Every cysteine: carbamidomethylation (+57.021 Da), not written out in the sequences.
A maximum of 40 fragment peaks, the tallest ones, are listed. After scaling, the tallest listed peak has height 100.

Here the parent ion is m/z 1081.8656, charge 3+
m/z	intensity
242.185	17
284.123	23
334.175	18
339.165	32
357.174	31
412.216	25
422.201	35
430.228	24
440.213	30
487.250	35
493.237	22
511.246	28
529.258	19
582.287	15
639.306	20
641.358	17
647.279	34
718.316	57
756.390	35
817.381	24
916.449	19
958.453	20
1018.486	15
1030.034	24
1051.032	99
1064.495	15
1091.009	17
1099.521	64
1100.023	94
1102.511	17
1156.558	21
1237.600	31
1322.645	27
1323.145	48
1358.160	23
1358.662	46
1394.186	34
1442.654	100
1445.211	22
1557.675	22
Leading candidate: EVQTAAGIYLPADKTKDPNEGEVVACGPGEK
P(correct): 90%
Runners-up: none close
Chemical formula: C139H223N37O50S
Calculated mass: 3242.5765 Da
Intensity explained: 72%
Backbone bonds with an ion: 14 of 30
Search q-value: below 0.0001
Protein match: Uncharacterized protein (PTTT1_LOCUS29696, A0A8J9S7N3)
Protein positions: 19-49
Precursor neutral mass: 3242.575 Da
Ions assigned:
430.228	y4
487.250	y5
647.279	y6
718.316	y7
817.381	y8
916.449	y9
1102.511	y11
1442.654	y14
1557.675	y15
1099.521	y21++
1237.600	y23++
1322.645	y25++
1358.160	y26++
357.174	b3
529.258	b5
412.216	y4-H2O
1091.009	y21-NH3++
339.165	b3-H2O
440.213	b4-H2O
511.246	b5-H2O
582.287	b6-H2O
639.306	b7-H2O
284.123	int. PAD
334.175	int. GIY
641.358	int. PADKTK
1100.023	y21++ iso1
1323.145	y25++ iso1
1358.662	y26++ iso1

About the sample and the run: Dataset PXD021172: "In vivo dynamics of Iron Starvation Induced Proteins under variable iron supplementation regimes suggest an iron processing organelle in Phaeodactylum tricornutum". Species sampled: Phaeodactylum tricornutum. The sample: material: cells. The digest was prepared with trypsin. MS instrument: Q Exactive Plus.